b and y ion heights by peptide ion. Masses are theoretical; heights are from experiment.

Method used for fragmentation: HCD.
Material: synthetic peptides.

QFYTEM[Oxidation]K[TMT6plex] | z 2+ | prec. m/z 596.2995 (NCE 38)
276.134 = 45 <b_2>
376.276 = 100 <y_1>
377.204 = 8 <y_4 2+>
439.198 = 22 <b_3>
458.736 = 4 <y_5 2+>
523.311 = 75 <y_2>
532.270 = 2 <y_6 2+>
652.354 = 48 <y_3>
753.401 = 50 <y_4>
916.465 = 30 <y_5>

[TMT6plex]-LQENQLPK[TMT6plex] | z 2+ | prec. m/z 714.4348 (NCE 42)
343.254 = 31 <b_1>
376.276 = 23 <y_1>
471.313 = 21 <b_2>
473.328 = 100 <y_2>
586.413 = 10 <y_3>
600.355 = 15 <b_3>
828.514 = 5 <y_5>
842.457 = 38 <b_5>
955.541 = 15 <b_6>
957.557 = 2 <y_6>
1052.594 = 1 <b_7>
1085.615 = 1 <y_7>

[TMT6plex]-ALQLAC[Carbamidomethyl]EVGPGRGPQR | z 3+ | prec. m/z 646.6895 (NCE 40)
175.119 = 65 <y_1>
301.207 = 35 <b_1>
303.178 = 1 <y_2>
307.180 = 2 <y_5 2+>
384.217 = 9 <y_7 2+>
400.230 = 9 <y_3>
412.728 = 11 <y_8 2+>
414.291 = 36 <b_2>
457.252 = 35 <y_4>
462.262 = 40 <y_9 2+>
526.783 = 4 <y_10 2+>
542.350 = 100 <b_3>
606.799 = 5 <y_11 2+>
613.353 = 1 <y_5>
642.317 = 10 <y_12 2+>
655.434 = 56 <b_4>
698.859 = 11 <y_13 2+>
726.471 = 60 <b_5>
741.408 = 6 <b_12 2+>
762.889 = 11 <y_14 2+>
767.427 = 9 <y_7>
769.919 = 2 <b_13 2+>
818.446 = 2 <b_14 2+>
819.431 = 18 <y_15 2+>
824.449 = 10 <y_8>
882.475 = 17 <b_15 2+>
886.502 = 20 <b_6>
923.517 = 6 <y_9>
1015.544 = 29 <b_7>
1052.560 = 2 <y_10>
1114.613 = 5 <b_8>
1171.634 = 5 <b_9>
1212.590 = 4 <y_11>
1283.627 = 3 <y_12>
1325.708 = 2 <b_11>
1396.711 = 2 <y_13>

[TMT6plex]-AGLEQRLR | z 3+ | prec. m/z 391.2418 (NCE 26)
175.119 = 16 <y_1>
286.685 = 100 <y_4 2+>
288.203 = 6 <y_2>
301.207 = 2 <b_1>
358.229 = 19 <b_2>
436.259 = 4 <y_7 2+>
442.761 = 18 <b_6 2+>
471.313 = 27 <b_3>
499.303 = 8 <b_7 2+>
572.363 = 9 <y_4>
600.355 = 46 <b_4>

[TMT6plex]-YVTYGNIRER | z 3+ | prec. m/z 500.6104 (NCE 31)
175.119 = 100 <y_1>
230.635 = 4 <y_3 2+>
287.177 = 12 <y_4 2+>
304.162 = 26 <y_2>
344.198 = 5 <y_5 2+>
372.709 = 10 <y_6 2+>
393.234 = 78 <b_1>
454.241 = 17 <y_7 2+>
460.263 = 5 <y_3>
492.302 = 87 <b_2>
504.765 = 27 <y_8 2+>

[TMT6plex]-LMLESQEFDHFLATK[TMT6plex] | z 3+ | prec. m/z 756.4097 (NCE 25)
343.254 = 9 <b_1>
376.276 = 18 <y_1>
473.290 = 36 <y_6 2+>
474.295 = 7 <b_2>
477.323 = 37 <y_2>
530.803 = 9 <y_7 2+>
548.361 = 72 <y_3>
587.379 = 5 <b_3>
604.337 = 13 <y_8 2+>
661.445 = 91 <y_4>
668.859 = 3 <y_9 2+>
730.358 = 100 <b_10 2+>
732.888 = 1 <y_10 2+>
776.404 = 9 <y_11 2+>
803.892 = 95 <b_11 2+>
808.513 = 49 <y_5>
840.925 = 4 <y_12 2+>
860.434 = 64 <b_12 2+>
895.953 = 35 <b_13 2+>
897.467 = 6 <y_13 2+>
931.512 = 5 <b_6>
945.572 = 6 <y_6>
962.987 = 7 <y_14 2+>
1060.555 = 17 <b_7>
1207.623 = 9 <b_8>
1322.650 = 30 <b_9>

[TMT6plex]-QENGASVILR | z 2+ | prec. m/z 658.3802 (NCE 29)
175.119 = 100 <y_1>
288.203 = 8 <y_2>
358.229 = 47 <b_1>
487.271 = 47 <b_2>
601.314 = 14 <b_3>
715.446 = 19 <y_7>
729.373 = 7 <b_5>
816.405 = 28 <b_6>
829.489 = 50 <y_8>
915.473 = 61 <b_7>
958.532 = 63 <y_9>
1028.557 = 74 <b_8>
1141.641 = 71 <b_9>

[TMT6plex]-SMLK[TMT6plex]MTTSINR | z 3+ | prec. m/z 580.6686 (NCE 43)
175.119 = 100 <y_1>
289.162 = 9 <y_2>
317.202 = 35 <b_1>
402.246 = 7 <y_3>
448.243 = 32 <b_2>
459.796 = 52 <b_4 2+>
489.278 = 9 <y_4>
525.316 = 21 <b_5 2+>
561.327 = 21 <b_3>
575.840 = 20 <b_6 2+>
590.326 = 17 <y_5>
626.364 = 21 <b_7 2+>
646.882 = 8 <y_9 2+>
669.880 = 20 <b_8 2+>
691.373 = 13 <y_6>
712.402 = 10 <y_10 2+>
783.443 = 8 <b_10 2+>
822.414 = 15 <y_7>

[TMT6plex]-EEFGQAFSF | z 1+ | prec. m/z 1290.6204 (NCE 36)
253.118 = 2 <y_2>
359.213 = 45 <b_1>
488.255 = 82 <b_2>
635.324 = 39 <b_3>
692.345 = 50 <b_4>
820.404 = 100 <b_5>
891.441 = 42 <b_6>
1038.509 = 11 <b_7>
1125.541 = 3 <b_8>

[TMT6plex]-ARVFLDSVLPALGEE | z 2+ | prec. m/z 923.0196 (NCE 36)
148.060 = 11 <y_1>
277.103 = 5 <y_2>
301.207 = 1 <b_1>
334.124 = 9 <y_3>
447.209 = 16 <y_4>
457.308 = 3 <b_2>
509.798 = 31 <b_7 2+>
518.246 = 2 <y_5>
556.377 = 1 <b_3>
559.332 = 58 <b_8 2+>
615.298 = 46 <y_6>
615.874 = 100 <b_9 2+>
664.400 = 25 <b_10 2+>
699.919 = 47 <b_11 2+>
703.445 = 2 <b_4>
728.383 = 5 <y_7>
756.461 = 7 <b_12 2+>
784.972 = 6 <b_13 2+>
816.529 = 2 <b_5>
849.493 = 4 <b_14 2+>
931.556 = 28 <b_6>
1018.588 = 10 <b_7>
1117.657 = 22 <b_8>
1230.741 = 37 <b_9>
1398.831 = 6 <b_11>

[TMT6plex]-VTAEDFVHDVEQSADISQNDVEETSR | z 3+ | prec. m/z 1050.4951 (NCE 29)
175.119 = 8 <y_1>
262.151 = 4 <y_2>
329.239 = 10 <b_1>
363.199 = 8 <y_3>
430.286 = 2 <b_2>
492.241 = 8 <y_4>
501.323 = 2 <b_3>
564.798 = 17 <b_8 2+>
621.284 = 8 <y_5>
622.311 = 100 <b_9 2+>
630.366 = 6 <b_4>
671.846 = 29 <b_10 2+>
720.352 = 17 <y_6>
736.367 = 42 <b_11 2+>
745.393 = 42 <b_5>
800.396 = 23 <b_12 2+>
843.912 = 10 <b_13 2+>
879.431 = 4 <b_14 2+>
892.461 = 33 <b_6>
936.944 = 40 <b_15 2+>
949.422 = 13 <y_8>
991.530 = 62 <b_7>
1037.002 = 4 <b_17 2+>
1077.481 = 12 <y_9>
1079.978 = 4 <y_19 2+>
1128.589 = 8 <b_8>
1164.513 = 46 <y_10>
1215.567 = 6 <b_20 2+>
1243.616 = 8 <b_9>
1277.597 = 27 <y_11>
1342.684 = 4 <b_10>
1392.624 = 23 <y_12>
1463.661 = 15 <y_13>
1550.693 = 23 <y_14>
1678.751 = 8 <y_15>
1807.794 = 10 <y_16>
1906.862 = 4 <y_17>

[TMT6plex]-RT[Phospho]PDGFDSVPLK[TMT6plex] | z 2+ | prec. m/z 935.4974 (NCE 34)
376.276 = 39 <y_1>
386.271 = 15 <b_1>
489.360 = 3 <y_2>
586.413 = 100 <y_3>
685.481 = 6 <y_4>
772.513 = 32 <y_5>
779.365 = 18 <b_4>
983.455 = 4 <b_6>
1091.630 = 24 <y_8>
1098.482 = 3 <b_7>
1303.710 = 19 <y_10>

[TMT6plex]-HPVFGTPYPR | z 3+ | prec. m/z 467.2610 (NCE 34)
175.119 = 4 <y_1>
184.118 = 4 <b_1 2+>
232.645 = 6 <b_2 2+>
266.648 = 14 <y_4 2+>
272.172 = 12 <y_2>
282.179 = 13 <b_3 2+>
317.171 = 1 <y_5 2+>
355.713 = 3 <b_4 2+>
367.229 = 100 <b_1>
384.224 = 6 <b_5 2+>
435.235 = 7 <y_3>
464.282 = 6 <b_2>
532.288 = 49 <y_4>
563.350 = 21 <b_3>
633.336 = 5 <y_5>
690.357 = 26 <y_6>
710.419 = 2 <b_4>
767.440 = 3 <b_5>
837.425 = 42 <y_7>
868.488 = 1 <b_6>
936.494 = 2 <y_8>